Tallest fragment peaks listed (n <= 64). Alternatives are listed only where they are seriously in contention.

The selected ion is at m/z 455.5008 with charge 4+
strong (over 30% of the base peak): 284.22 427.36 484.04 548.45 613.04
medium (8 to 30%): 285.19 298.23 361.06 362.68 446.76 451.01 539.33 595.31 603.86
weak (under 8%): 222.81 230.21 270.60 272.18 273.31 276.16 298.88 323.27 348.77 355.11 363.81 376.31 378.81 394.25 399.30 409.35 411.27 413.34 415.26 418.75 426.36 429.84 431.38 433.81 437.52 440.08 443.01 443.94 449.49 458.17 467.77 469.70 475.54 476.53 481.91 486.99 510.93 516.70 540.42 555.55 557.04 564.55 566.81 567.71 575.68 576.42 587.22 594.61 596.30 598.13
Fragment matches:
| m/z | ion |
|---|---|
| 272.18 | y2 +PR |
| 548.45 | y9++ |
| 613.04 | y10++ +E |
| 361.06 | b1 +(tmt)-M |
| 458.17 | b2 +P |
| 595.31 | b3 +H |
| 298.23 | b3++ |
| 362.68 | b4++ +E |
| 603.86 | y10-H2O++ |
| 427.36 | y7++ or b5++ |
| 484.04 | y8++ or b6++ |
| 539.33 | y4-NH3 or y9-H2O++ |
| 451.01 | precursor-H2O++++ |
| 596.30 | b3 13C |
Best hit: (tmt)-MPHEELPSLQRPR (99%)
Modified residues: a TMT 6/10/11-plex tag on the N-terminus
Formula: C76[13C]4H132N23[15N]O22S
Theoretical neutral mass: 1817.9773 Da
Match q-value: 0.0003
From protein: Ras GTPase-activating-like protein IQGAP2 (IQGAP2, Q13576)
Protein positions: 1-13
Precursor neutral mass: 1817.974 Da
Order not shown by the fragments: E5-R11, P12-R13

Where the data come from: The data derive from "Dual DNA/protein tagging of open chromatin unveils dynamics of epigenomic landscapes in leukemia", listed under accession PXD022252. The sample is from Homo sapiens. The study introduces iDAPT, a combined transposase/peroxidase method that tags DNA and proteins at accessible chromatin, and uses iDAPT-MS to identify proteins bound to open chromatin. It was applied to human leukemia cell lines, including granulocytic differentiation of acute promyelocytic leukemia cells. Conditions are multiplexed by TMT labelling within each run. Sample conditions: material: nuclear lysate; extract: streptavidin enrichment of biotin-tagged chromatin proteins. Proteolysis was carried out with trypsin. Instrument used: LTQ Orbitrap. Fragmentation used: CID. Fragment masses are of low resolution, good to about 0.5 m/z.